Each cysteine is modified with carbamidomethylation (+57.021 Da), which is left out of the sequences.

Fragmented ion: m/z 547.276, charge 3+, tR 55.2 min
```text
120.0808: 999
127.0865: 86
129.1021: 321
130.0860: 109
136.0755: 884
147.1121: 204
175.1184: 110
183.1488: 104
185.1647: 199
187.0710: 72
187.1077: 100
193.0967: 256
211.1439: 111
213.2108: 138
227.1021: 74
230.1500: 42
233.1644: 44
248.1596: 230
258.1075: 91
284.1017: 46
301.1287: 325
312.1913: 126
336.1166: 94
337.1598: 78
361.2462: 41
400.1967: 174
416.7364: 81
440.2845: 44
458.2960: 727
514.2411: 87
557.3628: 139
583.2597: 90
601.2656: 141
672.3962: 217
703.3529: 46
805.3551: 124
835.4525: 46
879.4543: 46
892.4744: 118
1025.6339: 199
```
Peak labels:
147.11 y1 +K
248.16 y2 +T
361.25 y3 +L
458.30 y4 +P
557.36 y5 +V
672.40 y6 +D
835.45 y7 +Y
892.47 y8 +G
301.13 b2 +YH
400.20 b3 +V
514.24 b4 +N
601.27 b5 +S
805.36 b7 +FG
129.10 y1-H2O
130.09 y1-NH3
230.15 y2-H2O
440.28 y4-H2O
583.26 b5-H2O
183.15 int(PL-CO)
211.14 int(PL)
312.19 int(PLT)
336.12 int(GYD)
120.08 Imm-F
136.08 Imm-Y
Possible sequences:
* YHVNSFGYDVPLTK (almost certain, 99%)
Elemental formula: C77H110N18O22
Calculated monoisotopic mass: 1638.8042 Da
Backbone bonds with an ion: 12 of 13
Protein: Malectin domain-containing protein (DPMN_010685, A0A9D4N2H7)
Position in protein: 95-108
Organism: Dreissena polymorpha

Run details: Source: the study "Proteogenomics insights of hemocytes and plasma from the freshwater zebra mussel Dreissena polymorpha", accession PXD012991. organism=Dreissena polymorpha. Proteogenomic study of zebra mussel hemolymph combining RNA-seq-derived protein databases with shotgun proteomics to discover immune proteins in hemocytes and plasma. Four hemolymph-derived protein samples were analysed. The protease used was trypsin. These spectra were measured on Q Exactive.